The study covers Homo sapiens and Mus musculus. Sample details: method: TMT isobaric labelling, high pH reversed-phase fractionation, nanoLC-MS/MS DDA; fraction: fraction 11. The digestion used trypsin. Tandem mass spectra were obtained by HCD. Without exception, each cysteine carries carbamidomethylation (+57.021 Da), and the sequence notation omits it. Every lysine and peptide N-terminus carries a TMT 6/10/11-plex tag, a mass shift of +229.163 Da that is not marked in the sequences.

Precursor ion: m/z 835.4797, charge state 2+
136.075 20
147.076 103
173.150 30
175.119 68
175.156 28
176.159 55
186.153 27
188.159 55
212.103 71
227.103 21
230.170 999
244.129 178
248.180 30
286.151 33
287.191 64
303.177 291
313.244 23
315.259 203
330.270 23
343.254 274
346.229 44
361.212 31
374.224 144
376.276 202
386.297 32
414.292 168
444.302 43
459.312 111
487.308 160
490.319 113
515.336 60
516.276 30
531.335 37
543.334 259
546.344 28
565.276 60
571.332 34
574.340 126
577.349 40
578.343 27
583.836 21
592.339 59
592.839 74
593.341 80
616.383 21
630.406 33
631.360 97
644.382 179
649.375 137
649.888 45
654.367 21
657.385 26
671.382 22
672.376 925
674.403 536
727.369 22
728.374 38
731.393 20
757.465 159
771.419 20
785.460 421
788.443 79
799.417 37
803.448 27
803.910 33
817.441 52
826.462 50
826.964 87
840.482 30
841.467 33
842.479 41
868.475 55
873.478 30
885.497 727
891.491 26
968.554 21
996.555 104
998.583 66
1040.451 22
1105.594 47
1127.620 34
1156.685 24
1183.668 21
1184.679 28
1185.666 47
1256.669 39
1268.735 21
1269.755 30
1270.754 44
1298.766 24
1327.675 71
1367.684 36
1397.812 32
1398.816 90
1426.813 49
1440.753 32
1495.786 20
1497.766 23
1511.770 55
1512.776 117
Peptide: LAEEIPNPSNK, 99%
Mass error: -0.2 ppm; Matched intensity: 60%; Stretches of unproven order: none
What each peak is:
ion	m/z
PN internal	212.103
whole tag	230.170
a1	315.259
b1	343.254
y1	376.276
a2	386.297
b2	414.292
y2	490.319
a3	515.336
b3	543.334
y3	577.349
a4	644.382
b4-H2O	654.367
b4	672.376
y4	674.403
a5	757.465
y5-NH3	771.419
b5	785.460
y5	788.443
precursor-NH3^2	826.964
y6-NH3	868.475
y6	885.497
b7	996.555
y7	998.583
y8	1127.620
y9	1256.669
Another precursor seems to contribute: LTSVSSSVDFDQR [z=2] - y1 175.119, y2 303.177, b2 444.302, b3 531.335, y4 565.276, b4 630.406, b9 1105.594, b11 1367.684